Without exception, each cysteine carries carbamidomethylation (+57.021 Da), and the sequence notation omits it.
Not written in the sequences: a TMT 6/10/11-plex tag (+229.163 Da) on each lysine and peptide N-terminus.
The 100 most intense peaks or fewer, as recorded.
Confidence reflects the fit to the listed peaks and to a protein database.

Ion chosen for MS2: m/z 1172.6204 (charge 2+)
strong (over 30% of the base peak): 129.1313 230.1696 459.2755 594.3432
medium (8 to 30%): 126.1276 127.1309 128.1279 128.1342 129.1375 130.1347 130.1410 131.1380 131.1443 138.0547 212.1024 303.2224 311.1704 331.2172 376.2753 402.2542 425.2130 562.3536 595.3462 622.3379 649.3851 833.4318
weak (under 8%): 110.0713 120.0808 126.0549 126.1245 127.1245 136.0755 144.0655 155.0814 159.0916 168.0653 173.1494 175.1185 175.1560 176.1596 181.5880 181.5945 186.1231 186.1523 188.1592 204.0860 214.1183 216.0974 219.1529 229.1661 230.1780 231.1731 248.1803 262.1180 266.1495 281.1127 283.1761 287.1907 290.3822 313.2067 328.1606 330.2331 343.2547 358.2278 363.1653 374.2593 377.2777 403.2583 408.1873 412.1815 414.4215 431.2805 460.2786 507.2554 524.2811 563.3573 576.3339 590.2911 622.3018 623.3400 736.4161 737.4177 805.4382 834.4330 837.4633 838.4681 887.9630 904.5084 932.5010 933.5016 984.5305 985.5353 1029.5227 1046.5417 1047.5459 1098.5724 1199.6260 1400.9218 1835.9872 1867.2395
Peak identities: 120.08 Imm-F; 126.12 tag reporter; 126.13 tag reporter; 127.12 tag reporter; 127.13 tag reporter; 128.13 tag reporter; 128.13 tag reporter; 129.13 tag reporter; 129.14 tag reporter; 130.13 tag reporter; 130.14 tag reporter; 131.14 tag reporter; 131.14 tag reporter; 136.08 Imm-Y; 159.09 Imm-W; 186.12 int. NV-CO; 212.10 int. PN; 214.12 int. NV; 216.10 int. TN; 230.17 tag ion; 231.17 tag ion M+1; 262.12 int. NF; 303.22 a1; 311.17 int. PNV; 328.16 int. NVN; 331.22 b1; 363.17 int. TNF; 374.26 a2; 376.28 y1; 377.28 y1 M+1; 402.25 b2; 403.26 b2 M+1; 425.21 int. PNVN; 431.28 a3; 459.28 b3; 460.28 b3 M+1; 524.28 int. PNVNV; 562.35 y2; 563.36 y2 M+1; 594.34 a4; 595.35 a4 M+1; 622.34 b4; 623.34 b4 M+1; 649.39 y3; 736.42 y4; 737.42 y4 M+1; 805.44 a6; 833.43 b6; 834.43 b6 M+1; 837.46 y5; 838.47 y5 M+1; 904.51 a7; 932.50 b7; 933.50 b7 M+1; 984.53 y6; 985.54 y6 M+1; 1029.52 b8-NH3; 1046.54 b8; 1047.55 b8 M+1; 1098.57 y7; 1199.63 y8
Best match: TAGYPNVNVTNFTSSWK
Confidence: 0.99
Formula: C101[13C]8H164N24[15N]2O31
Monoisotopic mass: 2343.2265 Da
Matched intensity: 86%
Cleavages seen: 15 of 16
Neutral mass: 2343.226 Da

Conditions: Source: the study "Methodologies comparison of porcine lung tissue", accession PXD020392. The sample comes from Sus scrofa domesticus. Sample details: material: lung tissue; tmt mix: control and hydrogen sulfide inhalation lung samples; fraction: fraction 4. The digestion used trypsin. Instrument: Orbitrap Fusion Lumos (fragmentation by HCD).